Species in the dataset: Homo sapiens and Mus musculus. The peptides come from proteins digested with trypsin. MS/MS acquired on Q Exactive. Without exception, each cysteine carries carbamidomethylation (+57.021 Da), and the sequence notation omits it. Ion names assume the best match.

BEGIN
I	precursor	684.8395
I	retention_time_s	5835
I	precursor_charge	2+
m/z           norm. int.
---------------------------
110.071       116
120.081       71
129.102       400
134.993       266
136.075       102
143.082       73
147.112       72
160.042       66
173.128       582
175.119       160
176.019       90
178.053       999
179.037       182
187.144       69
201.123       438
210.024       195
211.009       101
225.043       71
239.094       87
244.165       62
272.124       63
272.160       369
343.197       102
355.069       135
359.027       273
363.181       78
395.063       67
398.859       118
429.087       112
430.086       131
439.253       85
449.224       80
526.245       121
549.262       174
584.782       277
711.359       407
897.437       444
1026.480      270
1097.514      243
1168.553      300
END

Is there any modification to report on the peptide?
No.

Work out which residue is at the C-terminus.
Arginine (R)

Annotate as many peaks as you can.
175.119 -> y(1), 363.181 -> y(3), 526.245 -> y(4), 711.359 -> y(6), 897.437 -> y(7), 449.224 -> y(7)++, 1026.480 -> y(8), 1097.514 -> y(9), 549.262 -> y(9)++, 1168.553 -> y(10), 584.782 -> y(10)++, 201.123 -> b(2), 272.160 -> b(3), 343.197 -> b(4), 173.128 -> a(2), 244.165 -> a(3), 143.082 -> internal-AA, 272.124 -> internal-AAE, 136.075 -> imm. Y

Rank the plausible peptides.
SLAAEWGKYGMR
Match probability: 0.99

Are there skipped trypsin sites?
Number missed: 1, directly after K8.

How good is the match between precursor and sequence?
m/z calculated: 684.8401. Resulting error: -0.8 ppm.

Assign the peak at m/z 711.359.
What appears at m/z 711.359 is y(6), namely the last 6 residues (GKYGMR), charge 1+.

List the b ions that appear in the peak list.
b2, b3 and b4.